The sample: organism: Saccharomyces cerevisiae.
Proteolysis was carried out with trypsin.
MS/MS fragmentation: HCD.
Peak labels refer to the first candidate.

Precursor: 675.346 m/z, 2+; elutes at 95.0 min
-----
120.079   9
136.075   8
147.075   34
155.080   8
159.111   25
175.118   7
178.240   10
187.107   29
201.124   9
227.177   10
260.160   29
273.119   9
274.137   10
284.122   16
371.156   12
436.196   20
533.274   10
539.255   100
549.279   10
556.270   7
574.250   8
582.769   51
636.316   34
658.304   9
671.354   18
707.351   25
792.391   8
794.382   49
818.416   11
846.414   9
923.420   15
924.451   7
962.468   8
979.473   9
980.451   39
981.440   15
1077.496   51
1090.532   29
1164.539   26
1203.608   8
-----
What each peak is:
120.079	immonium F
147.075	y1
260.160	y2
671.354	b5
818.416	b6
962.468	b8
1090.532	b9
1203.608	b10
Peptide candidates:
  KQDWIFSGQLQ - 0.99
Calculated mass: 1348.6776 Da; Precursor neutral mass: 1348.677 Da; Residues the ladder does not order: K1-I5, S7-G8